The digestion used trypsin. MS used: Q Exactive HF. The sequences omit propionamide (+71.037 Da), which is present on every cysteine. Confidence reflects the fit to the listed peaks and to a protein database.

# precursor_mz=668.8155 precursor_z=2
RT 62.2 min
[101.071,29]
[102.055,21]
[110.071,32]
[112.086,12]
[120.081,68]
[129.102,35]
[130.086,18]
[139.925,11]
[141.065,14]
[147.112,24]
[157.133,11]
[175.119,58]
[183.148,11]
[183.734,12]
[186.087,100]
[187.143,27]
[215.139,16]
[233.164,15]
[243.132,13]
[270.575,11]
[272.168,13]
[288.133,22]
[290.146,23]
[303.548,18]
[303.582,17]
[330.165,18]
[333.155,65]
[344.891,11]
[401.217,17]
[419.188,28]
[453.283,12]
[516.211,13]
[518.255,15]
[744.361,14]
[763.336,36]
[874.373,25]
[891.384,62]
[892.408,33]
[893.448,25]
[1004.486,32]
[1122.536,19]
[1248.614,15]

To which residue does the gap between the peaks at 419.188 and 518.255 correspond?
Peak-to-peak difference 99.067; matches valine (V), residue mass 99.068.

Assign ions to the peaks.
175.119 y1, 290.146 y2, 419.188 y3, 518.255 y4, 763.336 y6, 1004.486 y8, 186.087 b2, 333.155 b3, 874.373 y7-NH3, 101.071 imm Q, 102.055 imm E, 112.086 imm R-NH3, 120.081 imm F

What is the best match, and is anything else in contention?
ANFLQNMVEDR
P(correct): 0.90
Runners-up: none

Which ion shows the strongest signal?
The ion b2 accounts for m/z 186.087: the first 2 residues (AN), charge 1+.

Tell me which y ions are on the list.
y1, y2, y3, y4, y6 and y8.

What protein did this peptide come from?
Protein transport protein Sec24A (SEC24A, A6QNT8), residues 1069 to 1079.

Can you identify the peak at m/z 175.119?
It is y1 at m/z 175.119: the last residue (R), charge 1+.